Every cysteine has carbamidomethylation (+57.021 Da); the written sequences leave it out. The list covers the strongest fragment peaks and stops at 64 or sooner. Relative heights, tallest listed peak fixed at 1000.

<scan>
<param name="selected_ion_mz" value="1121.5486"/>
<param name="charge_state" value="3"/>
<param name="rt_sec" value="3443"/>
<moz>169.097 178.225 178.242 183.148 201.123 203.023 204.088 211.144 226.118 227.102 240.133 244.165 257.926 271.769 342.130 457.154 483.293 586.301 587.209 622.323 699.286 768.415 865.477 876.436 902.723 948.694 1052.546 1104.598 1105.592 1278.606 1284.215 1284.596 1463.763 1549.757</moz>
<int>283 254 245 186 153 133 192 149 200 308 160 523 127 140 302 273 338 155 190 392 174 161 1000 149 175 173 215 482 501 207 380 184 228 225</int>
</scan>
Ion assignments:
y2 +PK: 244.165
y5 +PAA: 483.293
y8 +PST: 768.415
y9 +P: 865.477
y12 +PAA: 1104.598
b2 +LP: 211.144
b6: 699.286
a2: 183.148
int PAG: 226.118
int APA: 240.133
int PED: 342.130
int PEDD: 457.154
Possible peptides:
  LPEDDEPPARPPAPAGAS[Phospho]PLAEPAAPPSTPAAPK	toss-up
Measured neutral mass: 3361.624 Da

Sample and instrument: Sample from Mus musculus. Sample conditions: strain: C57; material: sensorimotor cortex homogenate; treatment: alpha-synuclein preformed fibrils; time: 3 months post-injection; extract: phosphopeptide enrichment (PolyMAC). Enzyme used for proteolysis: trypsin. MS/MS on Orbitrap Fusion Lumos, fragmentation by HCD.